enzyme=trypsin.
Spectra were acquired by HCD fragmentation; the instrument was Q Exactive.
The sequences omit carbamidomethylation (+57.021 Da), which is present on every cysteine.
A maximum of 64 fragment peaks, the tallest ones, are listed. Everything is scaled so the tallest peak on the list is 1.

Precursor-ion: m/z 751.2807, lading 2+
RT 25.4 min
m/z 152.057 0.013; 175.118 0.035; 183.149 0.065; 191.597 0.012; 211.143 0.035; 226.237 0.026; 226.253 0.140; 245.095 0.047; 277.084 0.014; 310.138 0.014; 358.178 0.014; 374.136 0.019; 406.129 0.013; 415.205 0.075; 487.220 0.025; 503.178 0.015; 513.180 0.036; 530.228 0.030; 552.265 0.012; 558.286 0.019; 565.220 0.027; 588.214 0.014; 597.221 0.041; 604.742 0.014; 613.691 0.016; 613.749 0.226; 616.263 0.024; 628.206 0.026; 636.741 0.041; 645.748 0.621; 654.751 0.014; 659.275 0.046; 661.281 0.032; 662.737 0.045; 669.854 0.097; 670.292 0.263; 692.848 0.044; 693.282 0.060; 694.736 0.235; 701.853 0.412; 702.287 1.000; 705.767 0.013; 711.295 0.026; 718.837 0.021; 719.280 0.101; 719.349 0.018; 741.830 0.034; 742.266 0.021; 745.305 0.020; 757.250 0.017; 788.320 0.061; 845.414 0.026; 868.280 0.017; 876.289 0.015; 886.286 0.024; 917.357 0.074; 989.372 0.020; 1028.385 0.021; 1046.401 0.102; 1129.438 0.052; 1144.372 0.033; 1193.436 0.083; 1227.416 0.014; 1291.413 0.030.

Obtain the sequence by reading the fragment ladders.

Precursor record: m/z 751.2807 | charge 2+ | neutral mass 1500.547 Da.

Stepping through the y ions from the C-terminus, beginning from water plus a proton (19.018):
y1 175.118: +156.100 = R
y(n) 513.180: +338.062 = an unresolved gap
y(n) 628.206: +115.026 = D
y(n) 757.250: +129.044 = E
y(n) 886.286: +129.036 = E
y(n) 1144.372: +258.086 = a gap consistent with E + E
y(n) 1291.413: +147.041 = M(+15.99)
From the final y ion to the whole peptide (MH+): 210.14 = a gap that fits L/I + P (order open)

b series, read from the N-terminus, starting from a proton (1.007):
b2 211.143: +210.136 = a gap that fits L/I + P (order open)
b3 358.178: +147.035 = M(+15.99)
b4 487.220: +129.042 = E
b5 616.263: +129.043 = E
b6 745.305: +129.042 = E
b8 989.372: +244.067 = a gap that fits D + E (order open)
b9 1046.401: +57.029 = G

From b 1046.401, y 175.118 and the neutral mass: 281.04 = an unresolved gap

Result: <gap 210.136>M[Oxidation]EEEEDG<gap 281.04>R, incomplete where a mass is shown.

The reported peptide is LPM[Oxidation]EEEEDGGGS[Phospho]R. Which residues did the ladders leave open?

- LP: calculated 210.137, observed 210.136
- GGS[Phospho]: calculated 281.041, observed 281.04
The peptide's calculated mass is 1500.544 Da.

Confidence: almost certain
Explained peaks: y1 (175.118); a2 (183.149); b2 (211.143); int. PM[Oxidation] (245.095); int. M[Oxidation]E (277.084); b3 (358.178); int. PM[Oxidation]E (374.136); int. M[Oxidation]EE (406.129); y5-H3PO4 (415.205); b4 (487.220); int. PM[Oxidation]EE (503.178); y5 (513.180); y6-H3PO4 (530.228); b5-CH4SO (552.265); y11-H3PO4++ (597.221); b5 (616.263); y6 (628.206); y12-H3PO4++ (645.748); y7-H3PO4 (659.275); y12-CH4SO++ (662.737); y12++ (694.736); precursor-H3PO4++ (702.287); precursor-CH4SO++ (719.280); precursor-H2O++ (742.266); b6 (745.305); y7 (757.250); y8-H3PO4 (788.320); y8-H2O (868.280); y8 (886.286); y9-H3PO4 (917.357); b8 (989.372); b9-H2O (1028.385); b9 (1046.401); y10 (1144.372); y11-H3PO4 (1193.436); y11-CH4SO (1227.416); y11 (1291.413)